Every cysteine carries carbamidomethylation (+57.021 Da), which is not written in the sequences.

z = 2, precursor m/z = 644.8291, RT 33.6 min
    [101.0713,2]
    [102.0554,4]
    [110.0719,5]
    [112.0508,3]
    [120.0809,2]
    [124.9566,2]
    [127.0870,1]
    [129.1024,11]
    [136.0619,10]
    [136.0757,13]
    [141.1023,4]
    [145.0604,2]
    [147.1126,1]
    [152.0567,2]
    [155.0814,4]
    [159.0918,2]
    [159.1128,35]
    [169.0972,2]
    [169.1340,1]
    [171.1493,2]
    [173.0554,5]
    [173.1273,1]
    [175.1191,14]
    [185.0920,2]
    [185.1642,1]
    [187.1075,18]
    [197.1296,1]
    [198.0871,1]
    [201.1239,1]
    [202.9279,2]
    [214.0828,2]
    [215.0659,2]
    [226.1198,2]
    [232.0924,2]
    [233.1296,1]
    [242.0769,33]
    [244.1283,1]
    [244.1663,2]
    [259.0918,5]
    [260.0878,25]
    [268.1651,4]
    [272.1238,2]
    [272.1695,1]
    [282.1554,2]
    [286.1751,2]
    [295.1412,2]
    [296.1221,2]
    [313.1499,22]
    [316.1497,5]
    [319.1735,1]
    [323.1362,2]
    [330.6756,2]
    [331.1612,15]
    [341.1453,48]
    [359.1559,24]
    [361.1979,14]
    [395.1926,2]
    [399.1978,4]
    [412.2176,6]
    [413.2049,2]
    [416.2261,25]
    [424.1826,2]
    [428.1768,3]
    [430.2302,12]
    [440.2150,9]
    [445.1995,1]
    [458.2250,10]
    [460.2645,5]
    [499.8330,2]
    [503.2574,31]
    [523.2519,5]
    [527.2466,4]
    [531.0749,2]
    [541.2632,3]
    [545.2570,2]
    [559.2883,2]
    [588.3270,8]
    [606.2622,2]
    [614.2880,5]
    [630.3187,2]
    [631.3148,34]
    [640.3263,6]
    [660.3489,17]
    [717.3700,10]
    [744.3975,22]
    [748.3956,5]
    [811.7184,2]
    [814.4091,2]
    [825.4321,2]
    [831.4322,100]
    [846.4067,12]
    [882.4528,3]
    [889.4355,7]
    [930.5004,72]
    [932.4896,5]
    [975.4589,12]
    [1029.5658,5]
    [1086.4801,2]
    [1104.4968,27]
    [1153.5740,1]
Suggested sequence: N(+0.98)GSVVSLQSPGSR, 0.99
Chemical formula: C52H89N17O21; Error: +1.4 ppm; Intensity explained: 70%; Backbone bonds with an ion: 10 of 12; Observed mass: 1287.644 Da; Residues whose order the peaks leave open: N1-G2, G11-S12
Identified fragments: Imm-Q 101.0713 | PG-CO internal 127.0870 | a2 145.0604 | PG internal 155.0814 | SV-CO internal 159.1128 | SV-H2O internal 169.0972 | b2 173.0554 | SL-CO internal 173.1273 | y1 175.1191 | SP internal 185.0920 | SV internal 187.1075 | SL internal 201.1239 | GSV-H2O internal 226.1198 | a3 232.0924 | b3-H2O 242.0769 | GSV internal 244.1283 | b3 260.0878 | SVV-H2O internal 268.1651 | SVV internal 286.1751 | QSP-H2O internal 295.1412 | QSP internal 313.1499 | y3 319.1735 | a4 331.1612 | b4-H2O 341.1453 | b4 359.1559 | y4-NH3 399.1978 | y4 416.2261 | a5 430.2302 | b5-H2O 440.2150 | b5 458.2250 | y5 503.2574 | b6-H2O 527.2466 | b6 545.2570 | y6-NH3 614.2880 | y6 631.3148 | b7-H2O 640.3263 | y7 744.3975 | y8-NH3 814.4091 | y8 831.4322 | y9 930.5004 | y10 1029.5658

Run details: The sample was prepared from Homo sapiens. Sample details: strain: HEK293T; medium: DMEM with 10% fetal calf serum and 2 mM glutamine; method: Q Exactive, HCD, label-free. Cleaved with trypsin. MS/MS fragmentation: HCD.